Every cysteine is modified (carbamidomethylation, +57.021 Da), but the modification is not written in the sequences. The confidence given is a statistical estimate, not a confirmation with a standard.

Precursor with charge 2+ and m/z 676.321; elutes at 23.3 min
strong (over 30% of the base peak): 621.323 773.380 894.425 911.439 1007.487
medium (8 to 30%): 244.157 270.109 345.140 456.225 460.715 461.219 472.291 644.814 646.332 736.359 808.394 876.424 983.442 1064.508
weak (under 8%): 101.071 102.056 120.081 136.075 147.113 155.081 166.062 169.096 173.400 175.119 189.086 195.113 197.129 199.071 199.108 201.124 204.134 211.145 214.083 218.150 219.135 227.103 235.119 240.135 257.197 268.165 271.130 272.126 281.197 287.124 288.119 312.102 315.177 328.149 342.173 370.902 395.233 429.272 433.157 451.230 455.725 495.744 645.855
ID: DTAGLSADPETFK (firm, 99%)
Molecular formula: C58H90N14O23 | Monoisotopic mass: 1350.6303 Da | Intensity explained: 55% | Bonds covered: 7 of 12 | Observed mass: 1350.627 Da
Ions assigned: {"imm E": 102.056, "imm F": 120.081, "y1": 147.113, "a2": 189.086, "b2-H2O": 199.071, "internal-PE-CO": 199.108, "internal-LS": 201.124, "internal-PE": 227.103, "b3-H2O": 270.109, "b3": 288.119, "internal-PET": 328.149, "b4": 345.140, "y3": 395.233, "y9-NH3²⁺": 495.744, "y5": 621.323, "y6": 736.359, "y8-H2O": 876.424, "y8": 894.425, "y9": 1007.487, "y10": 1064.508}

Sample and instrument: Sample organism: Chlamydomonas reinhardtii. The sample: material: cells, membrane-enriched pellet; treatment: control (UV-B blocked); time: 16 h; medium: High Salt Medium. Digested with trypsin. Spectra from Q Exactive HF.